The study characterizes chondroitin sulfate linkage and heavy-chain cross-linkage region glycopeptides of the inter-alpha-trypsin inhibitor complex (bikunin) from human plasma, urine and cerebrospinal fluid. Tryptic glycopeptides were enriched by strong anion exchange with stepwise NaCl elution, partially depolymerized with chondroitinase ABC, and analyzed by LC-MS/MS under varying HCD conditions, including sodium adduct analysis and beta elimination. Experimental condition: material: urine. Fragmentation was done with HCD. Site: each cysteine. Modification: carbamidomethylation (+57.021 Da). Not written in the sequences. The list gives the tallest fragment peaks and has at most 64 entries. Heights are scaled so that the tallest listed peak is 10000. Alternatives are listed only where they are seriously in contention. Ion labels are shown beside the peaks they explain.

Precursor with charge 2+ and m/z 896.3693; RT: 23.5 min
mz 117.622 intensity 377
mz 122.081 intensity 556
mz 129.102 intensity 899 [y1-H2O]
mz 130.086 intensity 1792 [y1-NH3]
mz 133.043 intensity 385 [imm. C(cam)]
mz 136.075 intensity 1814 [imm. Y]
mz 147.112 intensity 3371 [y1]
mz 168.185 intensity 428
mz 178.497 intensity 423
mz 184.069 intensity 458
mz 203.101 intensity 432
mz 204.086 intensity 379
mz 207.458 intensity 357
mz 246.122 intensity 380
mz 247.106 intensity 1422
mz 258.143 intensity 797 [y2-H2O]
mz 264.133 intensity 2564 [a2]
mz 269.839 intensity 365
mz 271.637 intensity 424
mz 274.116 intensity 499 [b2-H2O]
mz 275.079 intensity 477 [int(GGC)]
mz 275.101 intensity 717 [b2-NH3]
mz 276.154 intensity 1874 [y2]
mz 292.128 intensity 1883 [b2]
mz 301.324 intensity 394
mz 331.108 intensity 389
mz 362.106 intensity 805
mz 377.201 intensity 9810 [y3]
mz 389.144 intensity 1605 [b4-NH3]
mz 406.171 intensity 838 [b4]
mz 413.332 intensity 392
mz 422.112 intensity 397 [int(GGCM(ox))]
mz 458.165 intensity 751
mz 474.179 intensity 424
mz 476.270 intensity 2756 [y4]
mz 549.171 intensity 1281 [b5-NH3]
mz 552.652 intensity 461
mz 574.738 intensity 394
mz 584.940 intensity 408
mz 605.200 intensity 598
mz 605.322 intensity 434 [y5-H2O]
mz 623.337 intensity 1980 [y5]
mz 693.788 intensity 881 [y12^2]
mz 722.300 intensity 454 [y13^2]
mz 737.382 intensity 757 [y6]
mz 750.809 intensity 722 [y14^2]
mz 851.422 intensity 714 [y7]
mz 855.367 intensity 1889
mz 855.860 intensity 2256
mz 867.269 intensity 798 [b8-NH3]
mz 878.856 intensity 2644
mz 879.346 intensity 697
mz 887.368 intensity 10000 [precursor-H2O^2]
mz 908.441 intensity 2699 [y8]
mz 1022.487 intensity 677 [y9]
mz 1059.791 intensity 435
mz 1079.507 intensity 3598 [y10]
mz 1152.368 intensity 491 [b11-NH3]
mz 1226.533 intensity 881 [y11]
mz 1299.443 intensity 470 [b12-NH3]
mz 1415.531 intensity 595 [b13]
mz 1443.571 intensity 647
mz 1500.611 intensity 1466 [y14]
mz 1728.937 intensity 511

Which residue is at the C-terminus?
Lysine, written K.

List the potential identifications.
QYGGCM(ox)GNGNNFVTEK
How sure: 99%

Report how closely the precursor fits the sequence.
Compared with the calculated m/z (896.3749), the error amounts to -6.2 ppm.

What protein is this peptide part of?
Protein AMBP (AMBP, P02760), residues 260 to 275.

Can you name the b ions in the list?
b2, b4 and b13.